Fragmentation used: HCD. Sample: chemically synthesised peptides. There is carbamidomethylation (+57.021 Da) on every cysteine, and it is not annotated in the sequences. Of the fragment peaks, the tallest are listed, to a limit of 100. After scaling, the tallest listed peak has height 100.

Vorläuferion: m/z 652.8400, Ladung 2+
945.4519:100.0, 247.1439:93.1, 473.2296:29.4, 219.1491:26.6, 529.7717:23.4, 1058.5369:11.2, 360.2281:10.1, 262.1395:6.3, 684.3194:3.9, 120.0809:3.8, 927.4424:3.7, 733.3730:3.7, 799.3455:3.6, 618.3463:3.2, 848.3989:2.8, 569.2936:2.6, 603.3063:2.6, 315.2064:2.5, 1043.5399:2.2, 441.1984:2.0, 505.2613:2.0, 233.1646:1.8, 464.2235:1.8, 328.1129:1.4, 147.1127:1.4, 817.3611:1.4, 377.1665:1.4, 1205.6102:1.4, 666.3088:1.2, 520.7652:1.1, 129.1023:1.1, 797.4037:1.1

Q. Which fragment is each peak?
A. 147.1127 [y1 +K]; 262.1395 [y2 +D]; 377.1665 [y3 +D]; 505.2613 [y4 +K]; 618.3463 [y5 +L]; 733.3730 [y6 +D]; 848.3989 [y7 +D]; 945.4519 [y8 +P]; 473.2296 [y8^2+]; 1058.5369 [y9 +I]; 529.7717 [y9^2+]; 1205.6102 [y10 +F]; 603.3063 [y10^2+]; 247.1439 [b2 +VF]; 360.2281 [b3 +I]; 1043.5399 [b9]; 129.1023 [y1-H2O]; 927.4424 [y8-H2O]; 464.2235 [y8-H2O^2+]; 520.7652 [y9-H2O^2+]; 219.1491 [a2]; 328.1129 [PDD internal]; 441.1984 [IPDD internal]; 569.2936 [PDDLK internal]; 684.3194 [PDDLKD internal]; 120.0809 [imm(F)]

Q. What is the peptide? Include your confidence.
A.
1. VFIPDDLKDDK (confident, 99%)

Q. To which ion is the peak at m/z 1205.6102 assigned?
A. m/z 1205.6102 represents y10, namely the last 10 residues (FIPDDLKDDK), charge 1+.

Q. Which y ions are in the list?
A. y1, y2, y3, y4, y5, y6, y7, y8, y9 and y10.